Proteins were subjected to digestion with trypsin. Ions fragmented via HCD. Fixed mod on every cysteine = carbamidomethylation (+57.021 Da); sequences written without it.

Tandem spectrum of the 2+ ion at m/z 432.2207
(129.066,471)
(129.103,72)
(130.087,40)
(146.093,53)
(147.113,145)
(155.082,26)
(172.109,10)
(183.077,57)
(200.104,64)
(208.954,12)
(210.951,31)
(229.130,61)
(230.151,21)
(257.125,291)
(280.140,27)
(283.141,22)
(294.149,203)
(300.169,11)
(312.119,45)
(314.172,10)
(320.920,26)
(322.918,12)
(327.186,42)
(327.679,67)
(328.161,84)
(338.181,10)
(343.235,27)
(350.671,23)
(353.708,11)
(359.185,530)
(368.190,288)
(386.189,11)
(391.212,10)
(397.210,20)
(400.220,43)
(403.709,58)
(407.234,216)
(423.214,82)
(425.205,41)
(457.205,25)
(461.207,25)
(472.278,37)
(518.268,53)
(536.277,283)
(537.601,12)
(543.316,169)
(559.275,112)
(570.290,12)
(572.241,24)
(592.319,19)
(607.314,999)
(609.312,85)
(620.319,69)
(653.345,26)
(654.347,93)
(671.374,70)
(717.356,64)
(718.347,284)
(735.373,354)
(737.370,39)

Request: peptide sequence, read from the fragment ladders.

Precursor (2+) at m/z 432.2207: neutral mass 862.427 Da.

y series from the C-terminal end, starting value H2O + H+ (19.018):
y1 147.113: +128.095 = K
y2 294.149: +147.036 = M(+15.99)
y3 407.234: +113.085 = L/I
y4 536.277: +129.043 = E
y5 607.314: +71.037 = A
y6 735.373: +128.059 = Q
Last y ion to MH+: 128.06 = a gap that may be Q, or A + G (this step gives no order)

b series, reading in from the N-terminus, initial value a proton (1.007):
b 129.066: +128.059 = a gap that may be Q, or A + G (this step gives no order)
b 257.125: +128.059 = Q
b 328.161: +71.036 = A
b 457.205: +129.044 = E
b 570.290: +113.085 = L/I
Spacing between the final b ion and MH+ minus water: 275.13 = a gap that may be F + Q, or K + M(+15.99) (this step gives no order)

Sequence with mass gaps: [gap 128.059]QAELM(+15.99)K. Mass does not tell L from I, so L stands for either.

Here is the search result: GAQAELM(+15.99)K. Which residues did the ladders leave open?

128.059: GA, 128.059 by calculation
The peptide's calculated mass is 862.422 Da.

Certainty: 0.99
Peak assignments:
y1 147.113
y2 294.149
y3 407.234
y4 536.277
y5 607.314
y6 735.373
y6++ 368.190
y7++ 403.709
b2 129.066
b3 257.125
b4 328.161
b5 457.205
b6 570.290
y1-H2O 129.103
y1-NH3 130.087
y2-CH4SO 230.151
y3-CH4SO 343.235
y4-CH4SO 472.278
y4-H2O 518.268
y5-CH4SO 543.316
y6-CH4SO 671.374
y6-H2O 717.356
y6-NH3 718.347
y6-H2O++ 359.185
a3 229.130
a4 300.169
p-CH4SO++ 400.220
p-H2O++ 423.214
internal-AQ-CO 172.109
internal-AQ 200.104
internal-AEL 314.172
internal-AELM(+15.99) 461.207